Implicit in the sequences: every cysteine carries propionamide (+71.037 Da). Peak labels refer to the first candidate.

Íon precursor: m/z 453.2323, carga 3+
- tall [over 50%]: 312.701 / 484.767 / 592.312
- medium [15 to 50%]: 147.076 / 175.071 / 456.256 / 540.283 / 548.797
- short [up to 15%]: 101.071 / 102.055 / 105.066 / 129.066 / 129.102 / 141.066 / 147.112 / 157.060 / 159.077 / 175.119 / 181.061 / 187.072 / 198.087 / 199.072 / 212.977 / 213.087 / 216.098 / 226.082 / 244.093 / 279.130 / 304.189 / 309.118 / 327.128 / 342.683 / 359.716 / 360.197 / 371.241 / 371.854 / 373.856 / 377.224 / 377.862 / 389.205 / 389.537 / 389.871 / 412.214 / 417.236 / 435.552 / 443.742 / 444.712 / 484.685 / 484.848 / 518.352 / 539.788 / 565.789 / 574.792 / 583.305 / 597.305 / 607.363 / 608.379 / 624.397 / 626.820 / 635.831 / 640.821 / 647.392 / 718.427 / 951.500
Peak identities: {"101.071": "imm(Q)", "102.055": "imm(E)", "141.066": "int. GT-H2O", "147.076": "a2", "157.060": "b2-H2O", "159.077": "int. GT", "175.071": "b2", "175.119": "y1", "198.087": "int. SQ-H2O", "216.098": "int. SQ", "244.093": "b3-H2O", "304.189": "y5-NH3++", "312.701": "y5++", "371.241": "y3", "377.224": "y6++", "456.256": "y8++", "484.767": "y9++", "539.788": "y10-H2O++", "540.283": "y10-NH3++", "548.797": "y10++", "583.305": "y11-H2O++", "592.312": "y11++", "607.363": "y5-NH3", "624.397": "y5", "626.820": "y12-H2O++", "635.831": "y12++", "951.500": "y9-NH3"}
Proposed sequence: SSSQGGTEPRPVR
Certainty: confident
Modified residues: none; Chemical formula: C54H92N20O21; Error: +0.4 ppm; Bond coverage: 9 of 12; Specificity: one end was not made by the enzyme; Residues whose order the peaks leave open: G6-T7, P9-R10, P11-V12

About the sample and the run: Sample from Bos taurus. Conditions of this sample: strain: German Holstein; material: kidney cortex and medulla; medium: total mixed ration, 15% crude protein. The peptides result from digestion with trypsin. Acquisition instrument: Q Exactive HF.